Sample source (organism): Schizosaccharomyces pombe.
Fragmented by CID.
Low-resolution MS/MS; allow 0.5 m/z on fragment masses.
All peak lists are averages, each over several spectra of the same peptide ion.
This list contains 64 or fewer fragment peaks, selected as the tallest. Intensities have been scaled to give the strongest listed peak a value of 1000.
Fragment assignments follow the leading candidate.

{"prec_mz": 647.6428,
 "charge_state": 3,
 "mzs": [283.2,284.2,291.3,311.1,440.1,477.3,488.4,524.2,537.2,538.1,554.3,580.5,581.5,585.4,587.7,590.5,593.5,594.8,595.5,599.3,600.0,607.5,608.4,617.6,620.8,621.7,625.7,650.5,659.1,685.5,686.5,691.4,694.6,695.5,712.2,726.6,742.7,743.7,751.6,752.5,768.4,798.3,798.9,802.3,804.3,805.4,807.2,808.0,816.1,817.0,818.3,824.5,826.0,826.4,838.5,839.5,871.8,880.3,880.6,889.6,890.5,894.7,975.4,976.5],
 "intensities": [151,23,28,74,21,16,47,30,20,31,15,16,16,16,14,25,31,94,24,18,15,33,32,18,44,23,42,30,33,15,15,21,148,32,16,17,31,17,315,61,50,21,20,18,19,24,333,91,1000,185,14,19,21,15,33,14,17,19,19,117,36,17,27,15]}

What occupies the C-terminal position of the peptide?
K, lysine.

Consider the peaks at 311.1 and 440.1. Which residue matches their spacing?
Observed 129.0, residue mass 129.0, matched to glutamate (E).

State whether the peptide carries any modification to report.
No, none to report.

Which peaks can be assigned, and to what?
[(283.2, "a2"), (291.3, "y3"), (311.1, "b2"), (440.1, "b3"), (488.4, "y9++"), (538.1, "y10++"), (590.5, "y6"), (594.8, "y11++"), (659.1, "y12++"), (691.4, "y7"), (694.6, "y13++"), (751.6, "y14++"), (768.4, "b13++"), (807.2, "y15-H2O++"), (816.1, "y15++"), (826.0, "b14++"), (838.5, "y8"), (839.5, "y8 isotope"), (975.4, "y9"), (976.5, "y9 isotope")]

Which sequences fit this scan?
#1 YFENAQNVHFTLADGSK (0.99)

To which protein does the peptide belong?
Uncharacterized oxidoreductase C26F1.07 (SPAC26F1.07, Q10494), residues 7 to 23.